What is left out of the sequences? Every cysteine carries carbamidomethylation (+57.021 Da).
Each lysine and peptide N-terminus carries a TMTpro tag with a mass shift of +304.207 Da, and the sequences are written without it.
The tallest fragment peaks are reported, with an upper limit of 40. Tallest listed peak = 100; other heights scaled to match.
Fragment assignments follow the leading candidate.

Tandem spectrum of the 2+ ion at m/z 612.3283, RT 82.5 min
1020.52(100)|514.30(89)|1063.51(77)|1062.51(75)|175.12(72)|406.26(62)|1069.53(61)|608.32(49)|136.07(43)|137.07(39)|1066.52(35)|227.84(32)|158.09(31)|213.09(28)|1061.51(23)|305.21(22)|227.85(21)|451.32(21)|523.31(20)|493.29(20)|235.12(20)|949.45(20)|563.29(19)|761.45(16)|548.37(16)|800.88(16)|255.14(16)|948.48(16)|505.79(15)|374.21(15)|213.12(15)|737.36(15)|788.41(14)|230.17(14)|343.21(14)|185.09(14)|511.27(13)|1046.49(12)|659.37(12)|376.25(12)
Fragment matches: y1-NH3+ at 158.09 | y1+ at 175.12 | cleaved tag at 305.21 | b1+ at 376.25 | a3+ at 548.37 | b5+ at 761.45
Likeliest peptide: ALSGQAGCR
Assignment confidence: fairly high
Mods: only the fixed ones; Chemical formula: C43[13C]7H87N15[15N]2O16S; Calculated monoisotopic mass: 1222.6413 Da; Bonds covered: 3 of 8; Protein match: Leucine-rich repeat-containing protein 41 (LRRC41, Q15345); Protein positions: 513-521

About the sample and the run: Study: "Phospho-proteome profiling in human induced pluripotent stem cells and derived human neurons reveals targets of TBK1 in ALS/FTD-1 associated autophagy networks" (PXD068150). Sample from Homo sapiens. The study identifies TBK1 phosphorylation targets linked to ALS/FTD by comparing isogenic induced pluripotent stem cell lines with different TBK1 genotypes, both as proliferating stem cells and as induced excitatory neurons. Samples were multiplexed with TMTpro 18-plex labels and analysed by phosphoproteomics normalised to protein abundance. Conditions of this sample: method: TMTpro 18-plex, Orbitrap HCD MS2. The peptides result from digestion with trypsin. Fragmentation used: HCD.